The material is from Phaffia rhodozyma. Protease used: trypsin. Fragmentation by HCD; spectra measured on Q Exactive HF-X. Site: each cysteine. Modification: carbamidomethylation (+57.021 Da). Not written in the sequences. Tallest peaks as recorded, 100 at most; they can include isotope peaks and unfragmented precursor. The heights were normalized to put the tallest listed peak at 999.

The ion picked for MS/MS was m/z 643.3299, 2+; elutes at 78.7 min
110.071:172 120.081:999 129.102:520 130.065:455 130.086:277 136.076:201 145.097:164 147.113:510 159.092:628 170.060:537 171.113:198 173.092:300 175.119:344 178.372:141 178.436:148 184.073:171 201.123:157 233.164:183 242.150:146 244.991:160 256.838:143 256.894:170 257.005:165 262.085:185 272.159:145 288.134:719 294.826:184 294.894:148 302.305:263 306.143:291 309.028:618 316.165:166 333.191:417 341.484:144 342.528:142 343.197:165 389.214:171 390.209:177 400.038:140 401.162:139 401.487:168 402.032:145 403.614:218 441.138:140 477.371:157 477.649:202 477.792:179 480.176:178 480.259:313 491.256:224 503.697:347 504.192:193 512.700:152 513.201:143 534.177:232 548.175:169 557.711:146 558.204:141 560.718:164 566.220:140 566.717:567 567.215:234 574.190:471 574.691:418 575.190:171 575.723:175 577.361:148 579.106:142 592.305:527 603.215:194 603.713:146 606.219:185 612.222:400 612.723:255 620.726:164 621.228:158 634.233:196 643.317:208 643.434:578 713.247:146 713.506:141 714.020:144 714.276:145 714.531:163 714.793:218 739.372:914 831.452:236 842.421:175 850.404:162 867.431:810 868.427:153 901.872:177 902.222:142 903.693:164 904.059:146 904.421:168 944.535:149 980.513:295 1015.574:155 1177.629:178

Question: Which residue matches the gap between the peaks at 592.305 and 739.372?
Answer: Between the peaks lies a gap of 147.067, matching phenylalanine (F), for which the residue mass is 147.068.

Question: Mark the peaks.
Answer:
175.119,y1 +R
333.191,y3 +SA
390.209,y4 +G
491.256,y5 +T
592.305,y6 +T
739.372,y7 +F
867.431,y8 +Q
980.513,y9 +L
306.143,b3 +ASF
316.165,y3-NH3
850.404,y8-NH3
288.134,b3-H2O
120.081,immonium F
868.427,y8 iso1

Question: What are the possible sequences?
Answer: ASFLQFTTGSAR
Match confidence: 0.99

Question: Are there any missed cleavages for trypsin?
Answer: No.

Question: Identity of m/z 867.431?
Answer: The peak at m/z 867.431 belongs to y8, i.e. the last 8 residues (QFTTGSAR), charge 1+.

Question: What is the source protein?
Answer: HECT-type E3 ubiquitin transferase (A0A0F7SKR7), residues 3807 to 3818.

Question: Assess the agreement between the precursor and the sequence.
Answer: Computed m/z 643.3304, giving -0.8 ppm error.